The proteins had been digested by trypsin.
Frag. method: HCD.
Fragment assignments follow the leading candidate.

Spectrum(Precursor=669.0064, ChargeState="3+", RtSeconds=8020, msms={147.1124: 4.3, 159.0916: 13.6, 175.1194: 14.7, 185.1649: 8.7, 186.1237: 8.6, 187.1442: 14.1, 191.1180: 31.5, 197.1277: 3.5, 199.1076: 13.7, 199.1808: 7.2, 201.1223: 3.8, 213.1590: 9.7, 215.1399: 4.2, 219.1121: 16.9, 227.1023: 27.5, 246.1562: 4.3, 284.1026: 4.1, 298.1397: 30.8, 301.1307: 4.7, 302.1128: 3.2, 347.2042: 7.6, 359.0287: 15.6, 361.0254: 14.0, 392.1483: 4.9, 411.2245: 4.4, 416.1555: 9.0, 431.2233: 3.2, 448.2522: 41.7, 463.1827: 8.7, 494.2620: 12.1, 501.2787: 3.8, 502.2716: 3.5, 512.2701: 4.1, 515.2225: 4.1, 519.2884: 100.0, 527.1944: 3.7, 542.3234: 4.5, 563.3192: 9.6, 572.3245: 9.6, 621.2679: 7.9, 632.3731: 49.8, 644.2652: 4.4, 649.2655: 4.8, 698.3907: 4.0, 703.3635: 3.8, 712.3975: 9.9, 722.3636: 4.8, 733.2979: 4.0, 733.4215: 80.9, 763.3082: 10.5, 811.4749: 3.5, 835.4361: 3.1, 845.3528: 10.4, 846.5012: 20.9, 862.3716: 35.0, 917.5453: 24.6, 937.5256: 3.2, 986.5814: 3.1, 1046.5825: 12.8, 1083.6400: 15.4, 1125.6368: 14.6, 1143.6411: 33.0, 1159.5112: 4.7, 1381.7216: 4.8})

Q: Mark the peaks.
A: {"y1": 175.1194, "y2": 246.1562, "y3": 347.2042, "y4": 448.2522, "y5": 519.2884, "y6": 632.3731, "y7": 733.4215, "y8": 846.5012, "y9": 917.5453, "y10": 1046.5825, "y11": 1143.6411, "y11²⁺": 572.3245, "b2": 219.1121, "b4": 463.1827, "b5": 649.2655, "b6": 763.3082, "b7": 862.3716, "b10": 1159.5112, "y4-NH3": 431.2233, "y5-H2O": 501.2787, "y5-NH3": 502.2716, "y11-H2O": 1125.6368, "y11-H2O²⁺": 563.3192, "b7-NH3": 845.3528, "a2": 191.1180, "a5": 621.2679, "int LT-CO": 187.1442, "int VP": 197.1277, "int PE-CO": 199.1076, "int LT": 215.1399, "int PE": 227.1023, "int PEA": 298.1397, "int WN": 301.1307, "int DW": 302.1128, "int FED": 392.1483, "int PEAL": 411.2245, "int DWN": 416.1555, "int PEALT": 512.2701, "int DWNV": 515.2225, "immonium W": 159.0916}

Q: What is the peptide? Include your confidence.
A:
  AFEDWNVPEALTIATTAR (confidence 99%)

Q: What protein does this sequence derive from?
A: tRNA (guanine-N(1)-)-methyltransferase C-terminal domain-containing protein (B9G79_08565, A0A1Z3N812, Bdellovibrio bacteriovorus), residues 100 to 117.

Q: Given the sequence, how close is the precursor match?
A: The calculated value is m/z 669.0057, and the resulting error is +1.1 ppm.